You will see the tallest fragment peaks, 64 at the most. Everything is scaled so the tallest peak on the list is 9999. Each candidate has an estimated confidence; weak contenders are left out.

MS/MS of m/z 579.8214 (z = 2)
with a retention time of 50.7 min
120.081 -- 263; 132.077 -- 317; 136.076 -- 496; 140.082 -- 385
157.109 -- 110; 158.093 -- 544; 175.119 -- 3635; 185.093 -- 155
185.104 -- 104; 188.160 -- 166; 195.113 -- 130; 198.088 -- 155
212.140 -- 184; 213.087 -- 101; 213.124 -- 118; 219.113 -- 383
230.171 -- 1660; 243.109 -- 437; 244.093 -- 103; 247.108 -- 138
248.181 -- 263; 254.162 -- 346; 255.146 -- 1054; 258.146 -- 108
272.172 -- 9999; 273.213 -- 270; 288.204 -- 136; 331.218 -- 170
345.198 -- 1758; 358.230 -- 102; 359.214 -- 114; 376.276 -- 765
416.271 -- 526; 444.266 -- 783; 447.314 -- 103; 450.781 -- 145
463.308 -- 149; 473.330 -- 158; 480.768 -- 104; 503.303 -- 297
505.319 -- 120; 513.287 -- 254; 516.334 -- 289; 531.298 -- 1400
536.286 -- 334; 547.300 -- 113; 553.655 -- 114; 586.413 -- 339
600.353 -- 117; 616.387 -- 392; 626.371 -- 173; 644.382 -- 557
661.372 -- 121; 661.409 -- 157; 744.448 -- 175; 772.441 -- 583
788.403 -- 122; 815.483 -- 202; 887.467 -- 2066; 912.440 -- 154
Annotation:
- 157.11: y1-H2O
- 158.09: y1-NH3
- 175.12: y1
- 185.09: internal DP-CO
- 213.09: internal DP
- 230.17: intact tag
- 244.09: internal QD
- 254.16: y2-H2O
- 255.15: y2-NH3
- 272.17: y2
- 345.20: b1
- 416.27: a2
- 444.27: b2
- 503.30: a3
- 513.29: b3-H2O
- 531.30: b3
- 616.39: a4
- 626.37: b4-H2O
- 644.38: b4
- 744.45: a5
- 772.44: b5
- 887.47: b6
Best candidate: [+229.1629]-DVSLQDPR
Est. probability: 99%
Mods: a TMT 6/10/11-plex tag on the N-terminus
Monoisotopic mass: 1157.6243 Da
Error: +3.4 ppm
Cleavages seen: 7 of 7
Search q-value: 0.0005
Protein: Mitogen-activated protein kinase kinase kinase kinase 2 (Map4k2, Q61161)
Position in protein: 6-13
Order taken from the database: none

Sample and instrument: Source organism: Mus musculus. Enzymatic digestion was performed using trypsin. The instrument used was Orbitrap Fusion Lumos.